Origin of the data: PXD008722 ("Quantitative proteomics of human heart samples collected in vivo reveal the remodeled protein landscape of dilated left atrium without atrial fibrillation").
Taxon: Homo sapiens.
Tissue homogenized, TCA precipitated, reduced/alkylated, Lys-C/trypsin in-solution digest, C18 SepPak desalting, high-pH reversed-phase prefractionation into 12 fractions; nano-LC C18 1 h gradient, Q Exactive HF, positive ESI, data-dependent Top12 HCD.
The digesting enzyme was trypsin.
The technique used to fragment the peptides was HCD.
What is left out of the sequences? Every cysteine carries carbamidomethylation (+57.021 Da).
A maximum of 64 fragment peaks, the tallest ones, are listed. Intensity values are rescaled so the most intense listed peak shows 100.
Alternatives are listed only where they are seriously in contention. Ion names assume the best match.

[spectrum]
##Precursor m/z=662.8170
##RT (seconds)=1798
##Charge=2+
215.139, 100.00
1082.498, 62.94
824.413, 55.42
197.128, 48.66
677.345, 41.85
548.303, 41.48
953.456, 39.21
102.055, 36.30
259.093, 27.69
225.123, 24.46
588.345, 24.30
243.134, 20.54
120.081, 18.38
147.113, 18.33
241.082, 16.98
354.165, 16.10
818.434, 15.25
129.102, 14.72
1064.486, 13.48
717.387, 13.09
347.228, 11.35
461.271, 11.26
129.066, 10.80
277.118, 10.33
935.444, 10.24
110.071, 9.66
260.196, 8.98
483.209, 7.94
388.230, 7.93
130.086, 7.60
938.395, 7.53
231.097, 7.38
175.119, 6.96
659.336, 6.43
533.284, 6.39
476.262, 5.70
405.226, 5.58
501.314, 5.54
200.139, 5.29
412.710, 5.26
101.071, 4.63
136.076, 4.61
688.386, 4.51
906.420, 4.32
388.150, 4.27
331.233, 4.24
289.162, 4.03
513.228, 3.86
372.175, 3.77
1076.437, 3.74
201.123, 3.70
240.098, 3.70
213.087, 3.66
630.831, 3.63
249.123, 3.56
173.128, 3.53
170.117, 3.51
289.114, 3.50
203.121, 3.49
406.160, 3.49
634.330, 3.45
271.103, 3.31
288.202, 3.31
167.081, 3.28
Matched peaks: 147.113: y1 +K, 260.196: y2 +L, 347.228: y3 +S, 461.271: y4 +N, 548.303: y5 +S, 677.345: y6 +E, 824.413: y7 +F, 412.710: y7++, 953.456: y8 +E, 1082.498: y9 +E, 243.134: b2 +EI, 372.175: b3 +E, 129.102: y1-H2O, 130.086: y1-NH3, 659.336: y6-H2O, 935.444: y8-H2O, 1064.486: y9-H2O, 225.123: b2-H2O, 354.165: b3-H2O, 483.209: b4-H2O, 102.055: a1, 215.139: a2, 173.128: internal SL-CO, 201.123: internal SL, 231.097: internal EE-CO, 241.082: internal EE-H2O, 249.123: internal EF-CO, 259.093: internal EE, 271.103: internal SNS-H2O, 277.118: internal EF, 289.114: internal SNS, 388.150: internal EEF-H2O, 406.160: internal EEF, 120.081: imm(F)
Candidates, best first:
1. EIEEFESNSLK 99%
Calculated monoisotopic mass: 1323.6194 Da
Precursor mass error: +0.0 ppm
Bonds covered: 9 of 10
Source protein: Dual specificity calcium/calmodulin-dependent 3',5'-cyclic nucleotide phosphodiesterase 1C (PDE1C, Q14123)
Species: Homo sapiens